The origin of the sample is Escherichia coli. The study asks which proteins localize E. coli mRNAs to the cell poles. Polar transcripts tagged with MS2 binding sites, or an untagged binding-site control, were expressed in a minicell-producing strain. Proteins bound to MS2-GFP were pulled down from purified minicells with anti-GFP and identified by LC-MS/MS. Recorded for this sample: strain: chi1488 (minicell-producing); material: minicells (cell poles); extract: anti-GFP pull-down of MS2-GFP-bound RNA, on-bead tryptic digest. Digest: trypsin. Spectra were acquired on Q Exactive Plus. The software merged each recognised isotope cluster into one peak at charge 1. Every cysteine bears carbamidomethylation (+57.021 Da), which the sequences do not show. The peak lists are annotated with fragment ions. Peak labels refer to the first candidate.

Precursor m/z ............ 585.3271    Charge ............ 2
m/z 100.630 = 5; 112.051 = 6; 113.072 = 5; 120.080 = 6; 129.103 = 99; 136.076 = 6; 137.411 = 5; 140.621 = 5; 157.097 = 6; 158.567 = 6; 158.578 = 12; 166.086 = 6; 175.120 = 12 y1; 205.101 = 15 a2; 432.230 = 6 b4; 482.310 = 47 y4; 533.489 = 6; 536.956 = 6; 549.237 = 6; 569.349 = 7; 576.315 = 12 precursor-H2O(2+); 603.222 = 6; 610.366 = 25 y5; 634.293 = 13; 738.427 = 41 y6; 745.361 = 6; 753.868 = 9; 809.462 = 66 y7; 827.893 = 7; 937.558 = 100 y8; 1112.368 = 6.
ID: TMKAQQPPIR (0.99)
Modifications: none
Monoisotopic mass: 1168.6387 Da
Bond coverage: 6 of 9
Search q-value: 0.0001
Order taken from the database: T1-M2, P7-I9